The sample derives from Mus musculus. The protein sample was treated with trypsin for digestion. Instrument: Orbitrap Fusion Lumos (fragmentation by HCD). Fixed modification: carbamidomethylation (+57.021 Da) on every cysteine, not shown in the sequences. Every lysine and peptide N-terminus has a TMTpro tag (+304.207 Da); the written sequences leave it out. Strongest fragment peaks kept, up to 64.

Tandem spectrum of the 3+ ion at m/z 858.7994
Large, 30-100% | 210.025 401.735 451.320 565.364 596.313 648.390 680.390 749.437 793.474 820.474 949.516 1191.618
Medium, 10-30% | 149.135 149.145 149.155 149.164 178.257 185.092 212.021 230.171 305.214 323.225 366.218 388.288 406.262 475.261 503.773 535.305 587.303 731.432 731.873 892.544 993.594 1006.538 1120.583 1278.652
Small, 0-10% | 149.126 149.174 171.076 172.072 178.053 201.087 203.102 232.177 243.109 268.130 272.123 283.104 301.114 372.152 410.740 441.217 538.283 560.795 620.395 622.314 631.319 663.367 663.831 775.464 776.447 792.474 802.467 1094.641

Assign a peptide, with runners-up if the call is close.
TEITAEGNASTTTTVIDNK
Posterior probability: 99%
Close rivals: none

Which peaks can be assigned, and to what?
y4 793.474
y3 680.390
b3 648.390
y2 565.364
b4 749.437
b6 949.516
b5 820.474
y1 451.320
b9 1191.618
b2 535.305
b7 1006.538
b8 1120.583
y5 892.544
int(TT-18) 185.092
tag ion 305.214
b4-18 731.432
y6 993.594
b10 1278.652
b1 406.262
b5-18 802.467
y4-17 776.447
int(EGN) 301.114
int(AEGN) 372.152
a5 792.474
int(AE) 201.087
a3 620.395
y7 1094.641
int(GN) 172.072
int(EGN-18) 283.104
y4-18 775.464
y3-17 663.367
int(TT) 203.102
int(GNA) 243.109

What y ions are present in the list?
y1, y2, y3, y4, y5, y6 and y7.